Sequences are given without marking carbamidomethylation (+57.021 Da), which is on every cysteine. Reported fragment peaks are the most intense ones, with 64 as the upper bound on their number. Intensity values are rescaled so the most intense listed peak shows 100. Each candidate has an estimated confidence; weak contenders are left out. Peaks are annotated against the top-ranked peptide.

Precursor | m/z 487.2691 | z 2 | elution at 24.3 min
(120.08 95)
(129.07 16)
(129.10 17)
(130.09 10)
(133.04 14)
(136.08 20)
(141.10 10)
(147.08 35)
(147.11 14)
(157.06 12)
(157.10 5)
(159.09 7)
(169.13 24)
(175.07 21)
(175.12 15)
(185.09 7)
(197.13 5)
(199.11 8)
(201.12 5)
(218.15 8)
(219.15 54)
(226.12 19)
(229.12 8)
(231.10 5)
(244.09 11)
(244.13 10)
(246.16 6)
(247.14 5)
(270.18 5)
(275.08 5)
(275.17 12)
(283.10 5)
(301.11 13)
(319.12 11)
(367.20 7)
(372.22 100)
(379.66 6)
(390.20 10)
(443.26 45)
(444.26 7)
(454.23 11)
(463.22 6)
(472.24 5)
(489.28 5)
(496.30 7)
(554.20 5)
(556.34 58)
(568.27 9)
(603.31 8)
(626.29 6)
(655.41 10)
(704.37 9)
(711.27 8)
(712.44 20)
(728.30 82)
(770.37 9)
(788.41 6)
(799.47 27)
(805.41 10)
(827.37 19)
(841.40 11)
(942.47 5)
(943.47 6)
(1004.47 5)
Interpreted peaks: 147.11 = y(1) | 218.15 = y(2) | 275.17 = y(3) | 372.22 = y(4) | 443.26 = y(5) | 556.34 = y(6) | 655.41 = y(7) | 712.44 = y(8) | 799.47 = y(9) | 175.07 = b(2) | 319.12 = b(4) | 129.10 = y(1)-H2O | 130.09 = y(1)-NH3 | 201.12 = y(2)-NH3 | 157.06 = b(2)-H2O | 244.09 = b(3)-H2O | 301.11 = b(4)-H2O | 147.08 = a(2) | 226.12 = int APG | 244.13 = int SGV | 270.18 = int GVI
Leading candidate: SSSGVIAPGAK, very high
Calculated monoisotopic mass: 972.5240 Da | Precursor mass error: -0.4 ppm | Share of listed intensity explained: 45% | Bonds covered: 9 of 10 | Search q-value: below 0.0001 | Protein: Apolipoprotein B-100 (APOB, P04114) | Location: 849-859 | Protein's organism: Homo sapiens | Specificity: one end was not made by the enzyme

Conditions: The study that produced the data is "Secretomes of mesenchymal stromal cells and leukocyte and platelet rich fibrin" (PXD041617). This one is from Homo sapiens. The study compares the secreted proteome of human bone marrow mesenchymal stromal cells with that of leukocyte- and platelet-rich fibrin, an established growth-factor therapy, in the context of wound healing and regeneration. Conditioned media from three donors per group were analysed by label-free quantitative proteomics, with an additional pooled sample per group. Conditions of this sample: material: L-PRF conditioned medium; extract: conditioned medium, 3 kDa ultrafiltration. Proteolytic enzyme: trypsin. Peptides were fragmented with HCD and the spectra were recorded on LTQ Orbitrap Elite.